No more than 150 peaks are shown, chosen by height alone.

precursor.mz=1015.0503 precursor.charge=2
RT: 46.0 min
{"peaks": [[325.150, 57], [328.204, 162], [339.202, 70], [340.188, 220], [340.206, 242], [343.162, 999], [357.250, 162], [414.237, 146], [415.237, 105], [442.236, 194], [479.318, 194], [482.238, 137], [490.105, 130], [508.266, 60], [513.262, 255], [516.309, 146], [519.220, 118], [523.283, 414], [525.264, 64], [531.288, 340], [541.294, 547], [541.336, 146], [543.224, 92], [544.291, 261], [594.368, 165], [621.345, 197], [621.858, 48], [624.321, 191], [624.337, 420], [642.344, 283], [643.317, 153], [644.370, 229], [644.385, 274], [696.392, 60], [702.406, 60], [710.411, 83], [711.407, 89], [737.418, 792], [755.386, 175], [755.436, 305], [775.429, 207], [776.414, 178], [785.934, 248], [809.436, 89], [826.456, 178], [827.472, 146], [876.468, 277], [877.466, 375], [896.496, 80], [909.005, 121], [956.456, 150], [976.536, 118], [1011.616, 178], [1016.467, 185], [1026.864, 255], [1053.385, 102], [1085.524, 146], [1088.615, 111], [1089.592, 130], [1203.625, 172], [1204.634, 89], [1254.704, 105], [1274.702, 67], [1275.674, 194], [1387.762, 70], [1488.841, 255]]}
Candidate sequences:
#1 DVAGVVTIADLVTMLGLDAR, probability 0.99
Error: -3.2 ppm
Bonds covered: 11 of 19
Protein match: ThiaminS ubiquitin-like sulfur carrier protein ThiS (thiS, A0A0H3C965)
Organism: Caulobacter vibrioides
Neutral mass: 2028.086 Da
Fragment matches: b4 = 343.162, b8-H2O = 737.418, b6 = 541.294, b7-H2O = 624.337, b6-H2O = 523.283, y5 = 531.288, b8 = 755.436, b7 = 642.344, y8 = 876.468, y15-NH3++ = 785.934, y6 = 644.370, y7 = 775.429, b5 = 442.236, b9 = 826.456, y11 = 1203.625, a5 = 414.237, y10 = 1088.615, internal-MLGL = 415.237, b13 = 1254.704, y11 M+1 = 1204.634, y13 = 1387.762, y12 = 1274.702, b4-H2O = 325.150

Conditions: The sample comes from Caulobacter vibrioides NA1000. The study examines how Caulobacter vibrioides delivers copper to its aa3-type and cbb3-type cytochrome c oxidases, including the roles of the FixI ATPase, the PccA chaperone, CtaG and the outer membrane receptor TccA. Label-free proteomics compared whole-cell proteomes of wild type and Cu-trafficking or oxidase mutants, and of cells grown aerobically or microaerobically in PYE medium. Conditions of this sample: strain: NA1000; material: whole cells. For digestion, trypsin was used. Mass spectrometer: timsTOF Pro.